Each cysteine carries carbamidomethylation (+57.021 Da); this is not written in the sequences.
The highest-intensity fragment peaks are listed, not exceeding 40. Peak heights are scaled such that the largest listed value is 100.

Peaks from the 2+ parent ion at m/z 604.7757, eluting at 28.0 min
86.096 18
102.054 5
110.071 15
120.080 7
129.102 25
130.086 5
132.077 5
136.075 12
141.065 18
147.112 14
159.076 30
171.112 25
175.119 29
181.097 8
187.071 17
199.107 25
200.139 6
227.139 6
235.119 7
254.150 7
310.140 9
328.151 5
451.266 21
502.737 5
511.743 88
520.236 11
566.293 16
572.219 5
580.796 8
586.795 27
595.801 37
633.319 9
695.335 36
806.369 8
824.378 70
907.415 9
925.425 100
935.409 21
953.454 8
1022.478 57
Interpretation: GEPTEEDYIR (secure)
Molecular formula: C51H77N13O21
Bond coverage: 7 of 9
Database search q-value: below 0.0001
Observed mass: 1207.537 Da
Residues whose order the peaks leave open: G1-E2, Y8-I9
Fragment matches: 175.119 y1; 451.266 y3; 566.293 y4; 695.335 y5; 824.378 y6; 925.425 y7; 1022.478 y8; 511.743 y8++; 187.071 b2; 806.369 y6-H2O; 907.415 y7-H2O; 502.737 y8-H2O++; 159.076 a2; 171.112 PT-CO internal; 181.097 PT-H2O internal; 199.107 PT internal; 310.140 EPT-H2O internal; 328.151 EPT internal; 572.219 PTEED internal; 86.096 Imm-L/I; 102.054 Imm-E; 136.075 Imm-Y

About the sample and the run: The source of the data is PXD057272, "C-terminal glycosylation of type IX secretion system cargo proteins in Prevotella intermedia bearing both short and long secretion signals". The sample under study is from Prevotella intermedia ATCC 25611 = DSM 20706. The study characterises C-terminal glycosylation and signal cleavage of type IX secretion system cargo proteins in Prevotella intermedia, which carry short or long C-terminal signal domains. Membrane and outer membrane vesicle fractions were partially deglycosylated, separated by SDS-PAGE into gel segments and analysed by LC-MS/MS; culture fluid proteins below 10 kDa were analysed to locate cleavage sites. Sample details: strain: ATCC 25611; medium: brain-heart infusion and tryptic soy broth with hemin, vitamin K and cysteine; time: 24 h growth. The digesting enzyme was trypsin. Spectra from Orbitrap Fusion Lumos.